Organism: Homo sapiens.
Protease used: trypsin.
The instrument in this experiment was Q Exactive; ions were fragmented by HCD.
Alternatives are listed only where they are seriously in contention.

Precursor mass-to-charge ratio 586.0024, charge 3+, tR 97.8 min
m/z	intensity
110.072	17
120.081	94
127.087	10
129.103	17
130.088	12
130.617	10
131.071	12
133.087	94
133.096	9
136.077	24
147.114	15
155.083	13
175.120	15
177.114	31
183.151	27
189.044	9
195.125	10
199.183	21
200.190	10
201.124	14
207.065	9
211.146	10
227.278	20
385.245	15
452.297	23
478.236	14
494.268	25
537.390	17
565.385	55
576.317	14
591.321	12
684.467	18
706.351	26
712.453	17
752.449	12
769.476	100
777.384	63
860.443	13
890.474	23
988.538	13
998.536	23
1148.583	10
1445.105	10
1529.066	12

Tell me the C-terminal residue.
Lysine, written K.

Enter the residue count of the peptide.
Its length is 16 residues.

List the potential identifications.
RPVVLFGPIADIAMEK, probability 99%

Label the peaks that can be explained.
- b7+, 769.476
- immonium F, 120.081
- y7+, 777.384
- b5+, 565.385
- internal PI-CO, 183.151
- y6+, 706.351
- y9++, 494.268
- b4+, 452.297
- y8+, 890.474
- b6+, 712.453
- y1-H2O+, 129.103
- a5+, 537.390
- b7++, 385.245
- y1+, 147.114
- y4+, 478.236
- internal GP, 155.083
- y1-NH3+, 130.088
- y5+, 591.321
- b7-NH3+, 752.449
- internal PI, 211.146
- internal GP-CO, 127.087

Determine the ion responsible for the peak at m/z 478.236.
Ion: y4+. m/z: 478.236. Corresponds to the last 4 residues (AMEK), charge 1+.

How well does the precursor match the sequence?
Theoretical m/z = 585.9990, thus error = +5.7 ppm.

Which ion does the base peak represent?
Peak m/z 769.476 -> b7+: the first 7 residues (RPVVLFG), charge 1+.